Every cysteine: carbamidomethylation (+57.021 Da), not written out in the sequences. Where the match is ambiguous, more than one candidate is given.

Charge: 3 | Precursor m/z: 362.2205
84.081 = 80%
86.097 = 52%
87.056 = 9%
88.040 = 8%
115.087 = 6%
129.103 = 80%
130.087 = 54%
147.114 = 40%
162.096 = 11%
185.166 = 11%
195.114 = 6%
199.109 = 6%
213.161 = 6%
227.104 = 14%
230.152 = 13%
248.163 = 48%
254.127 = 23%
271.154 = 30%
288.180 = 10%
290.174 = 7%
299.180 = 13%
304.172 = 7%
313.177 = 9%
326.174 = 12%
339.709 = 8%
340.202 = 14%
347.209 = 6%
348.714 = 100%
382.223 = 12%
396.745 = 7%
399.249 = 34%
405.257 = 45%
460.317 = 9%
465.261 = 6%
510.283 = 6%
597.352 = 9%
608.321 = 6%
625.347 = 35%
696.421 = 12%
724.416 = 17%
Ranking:
1) NRKPEVITK: very strong
Modified residues: none
Calculated mass: 1083.6400 Da
Precursor error: -0.3 ppm
Intensity explained: 71%
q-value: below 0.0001
Observed mass: 1083.640 Da
Stretches of unproven order: N1-R2, P4-E5
Matched peaks: 84.08: imm. K-NH3, 86.10: imm. L/I, 87.06: a1, 129.10: y1-H2O, 130.09: y1-NH3, 147.11: y1, 185.17: int VI-CO, 199.11: int PE-CO, 213.16: int VI, 227.10: int PE, 230.15: y2-H2O, 248.16: y2, 254.13: b2-NH3, 271.15: b2, 304.17: b5-H2O++, 313.18: b5++, 326.17: int PEV, 382.22: b3-NH3, 399.25: b3, 460.32: y4, 597.35: a5, 608.32: b5-NH3, 625.35: b5, 696.42: a6, 724.42: b6

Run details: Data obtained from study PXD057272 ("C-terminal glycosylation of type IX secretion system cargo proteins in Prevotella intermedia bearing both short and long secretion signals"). Sample source (organism): Prevotella intermedia ATCC 25611 = DSM 20706. Sample details: strain: ATCC 25611; medium: brain-heart infusion and tryptic soy broth with hemin, vitamin K and cysteine; time: 24 h growth. The digest was prepared with trypsin. Acquired on Orbitrap Fusion Lumos.